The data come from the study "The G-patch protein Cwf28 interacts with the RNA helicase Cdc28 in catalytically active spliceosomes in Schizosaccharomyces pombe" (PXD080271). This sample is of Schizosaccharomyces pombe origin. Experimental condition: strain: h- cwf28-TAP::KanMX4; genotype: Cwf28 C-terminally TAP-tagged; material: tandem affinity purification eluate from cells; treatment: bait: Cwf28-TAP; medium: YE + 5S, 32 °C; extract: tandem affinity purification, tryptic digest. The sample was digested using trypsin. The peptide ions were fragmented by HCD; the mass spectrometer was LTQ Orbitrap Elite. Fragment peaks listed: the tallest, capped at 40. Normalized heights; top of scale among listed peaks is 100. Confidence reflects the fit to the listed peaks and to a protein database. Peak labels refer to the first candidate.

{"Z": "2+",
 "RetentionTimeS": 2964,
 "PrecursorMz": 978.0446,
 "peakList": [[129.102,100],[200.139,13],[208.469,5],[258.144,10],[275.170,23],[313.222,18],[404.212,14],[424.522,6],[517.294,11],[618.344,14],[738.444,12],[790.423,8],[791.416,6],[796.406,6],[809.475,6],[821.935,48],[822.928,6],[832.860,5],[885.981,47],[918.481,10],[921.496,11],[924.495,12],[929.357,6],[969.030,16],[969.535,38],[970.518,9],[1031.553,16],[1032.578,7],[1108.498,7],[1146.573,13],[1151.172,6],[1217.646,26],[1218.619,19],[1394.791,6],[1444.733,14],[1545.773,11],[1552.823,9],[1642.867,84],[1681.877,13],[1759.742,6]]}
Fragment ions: [(129.102, "y(1)-H2O"), (200.139, "internal-AK"), (258.144, "y(2)-NH3"), (275.170, "y(2)"), (313.222, "b(3)"), (404.212, "y(3)"), (517.294, "y(4)"), (618.344, "y(5)"), (738.444, "b(7)"), (790.423, "y(7)"), (809.475, "b(8)"), (821.935, "y(15)(2+)"), (885.981, "y(16)(2+)"), (918.481, "y(8)"), (921.496, "y(17)(2+)"), (924.495, "b(9)"), (969.030, "parent-H2O(2+)"), (969.535, "parent-NH3(2+)"), (1031.553, "y(9)"), (1146.573, "y(10)"), (1217.646, "y(11)"), (1444.733, "y(13)"), (1642.867, "y(15)")]
Shortlist: {"LAKPTNLADLQTATLEQK": "99%"}
Calculated monoisotopic mass: 1954.0735 Da; Cleavages seen: 13 of 17; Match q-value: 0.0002; Protein match: Pre-mRNA-splicing factor sap114 (sap114, O13900); Measured neutral mass: 1954.075 Da; Residues whose order the peaks leave open: P4-T5, N6-L7, T12-A13, Q17-K18